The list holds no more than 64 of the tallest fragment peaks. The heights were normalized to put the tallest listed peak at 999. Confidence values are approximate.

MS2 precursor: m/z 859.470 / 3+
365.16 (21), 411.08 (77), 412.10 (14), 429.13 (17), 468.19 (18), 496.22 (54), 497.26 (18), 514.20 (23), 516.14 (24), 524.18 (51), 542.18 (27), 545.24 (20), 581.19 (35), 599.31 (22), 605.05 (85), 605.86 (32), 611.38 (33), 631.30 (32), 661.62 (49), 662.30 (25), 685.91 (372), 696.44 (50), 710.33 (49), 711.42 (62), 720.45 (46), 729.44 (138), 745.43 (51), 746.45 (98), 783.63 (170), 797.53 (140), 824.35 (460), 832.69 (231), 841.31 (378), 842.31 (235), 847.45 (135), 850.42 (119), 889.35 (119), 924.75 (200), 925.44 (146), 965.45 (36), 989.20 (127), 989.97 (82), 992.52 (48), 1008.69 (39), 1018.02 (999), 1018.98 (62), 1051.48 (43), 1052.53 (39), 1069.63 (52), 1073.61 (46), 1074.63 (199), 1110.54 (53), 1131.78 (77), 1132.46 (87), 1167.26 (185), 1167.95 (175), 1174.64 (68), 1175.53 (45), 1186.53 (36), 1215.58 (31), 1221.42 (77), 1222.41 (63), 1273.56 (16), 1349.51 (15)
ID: EIADLGEALATAVIPQWQK(+4)DELR(+6)
Estimated probability: 99%
Backbone bonds with an ion: 7 of 22
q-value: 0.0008
Protein match: Alanine--tRNA ligase, cytoplasmic (AARS1, P49588)
Position in protein: 794-816
Species: Homo sapiens
Residues whose order the peaks leave open: E1-I2, L9-R23
Assignments: b4 (429.13), b5-H2O (524.18), b5 (542.18), b6-H2O (581.19), b6 (599.31), b7-H2O (710.33), y14-H2O++ or y14-NH3++ (824.35), y15++ (889.35), y16++ (925.44), b10-H2O (965.45), y18++ (1018.02), y19++ (1074.63), y20++ (1132.46), y21++ (1167.95)

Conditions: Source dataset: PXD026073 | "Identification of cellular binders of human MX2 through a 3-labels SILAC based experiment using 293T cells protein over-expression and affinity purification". The sample is from Homo sapiens. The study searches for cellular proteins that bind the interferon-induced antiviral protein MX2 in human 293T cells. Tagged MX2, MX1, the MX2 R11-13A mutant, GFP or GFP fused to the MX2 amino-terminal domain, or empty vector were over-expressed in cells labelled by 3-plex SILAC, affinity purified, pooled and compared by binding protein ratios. SILAC-labelled 293T cells transfected with tagged constructs; streptavidin affinity purification; pooled samples on SDS-PAGE, in-gel trypsin digestion; nanoLC C18 reversed phase, Orbitrap Velos Pro, data-dependent Top20 CID. Conditions of this sample: strain: 293T; material: cell lysate; extract: streptavidin affinity purification. Protein digestion was performed with trypsin. Data were collected on LTQ Orbitrap Velos. Fragment tolerance: 0.5 m/z.